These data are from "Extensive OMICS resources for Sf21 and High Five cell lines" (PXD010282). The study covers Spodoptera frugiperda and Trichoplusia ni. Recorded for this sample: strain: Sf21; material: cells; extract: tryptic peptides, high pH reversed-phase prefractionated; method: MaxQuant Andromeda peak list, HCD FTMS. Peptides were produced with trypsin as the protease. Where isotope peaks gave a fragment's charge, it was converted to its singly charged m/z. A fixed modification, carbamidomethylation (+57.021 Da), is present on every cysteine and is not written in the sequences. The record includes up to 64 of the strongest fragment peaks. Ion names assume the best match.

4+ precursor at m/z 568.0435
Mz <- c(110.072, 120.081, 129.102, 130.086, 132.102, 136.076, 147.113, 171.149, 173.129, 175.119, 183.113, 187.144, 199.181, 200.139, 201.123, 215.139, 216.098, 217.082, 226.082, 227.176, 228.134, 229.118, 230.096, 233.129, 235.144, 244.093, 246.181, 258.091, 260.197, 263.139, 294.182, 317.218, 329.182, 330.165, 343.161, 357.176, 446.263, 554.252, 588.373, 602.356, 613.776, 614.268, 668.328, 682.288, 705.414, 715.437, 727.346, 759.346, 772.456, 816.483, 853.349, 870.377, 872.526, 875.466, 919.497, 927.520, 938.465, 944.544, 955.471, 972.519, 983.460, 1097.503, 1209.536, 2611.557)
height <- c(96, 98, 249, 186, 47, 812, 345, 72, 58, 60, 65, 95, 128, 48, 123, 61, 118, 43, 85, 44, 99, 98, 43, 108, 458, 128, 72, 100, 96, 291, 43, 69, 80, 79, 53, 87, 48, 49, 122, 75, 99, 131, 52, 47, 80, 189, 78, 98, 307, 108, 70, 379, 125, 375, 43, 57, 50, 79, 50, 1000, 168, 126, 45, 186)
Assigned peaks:
- 147.113: y1 +K
- 260.197: y2 +I
- 187.144: y3 2+ +I
- 588.373: y5 +TN
- 816.483: y7 +DI
- 944.544: y8 +Q
- 870.377: b7
- 983.460: b8 +I
- 1097.503: b9 +N
- 613.776: b10 2+ +E
- 727.346: b12 2+ +VQ
- 129.102: y1-H2O
- 130.086: y1-NH3
- 927.520: y8-NH3
- 853.349: b7-NH3
- 1209.536: b10-NH3
- 955.471: a8
- 329.182: int(ITN)
- 330.165: int(DIT)
- 343.161: int(NEV)
- 357.176: int(INE)
- 110.072: imm. H
Peptide: KEHEM[Oxidation]AQINEVQDITNIIK (95%)
Mods: oxidation on M5 | Molecular formula: C96H161N27O34S | Share of listed intensity explained: 31% | Backbone bonds with an ion: 10 of 18 | Protein: Protein maelstrom homolog isoform X1 (LOC118267391, A0A9R0D225) | Location: 84-102 | Species: Spodoptera frugiperda | Termini: one end was not made by the enzyme | Residues the ladder does not order: K1-Q7, D13-I14, T15-N16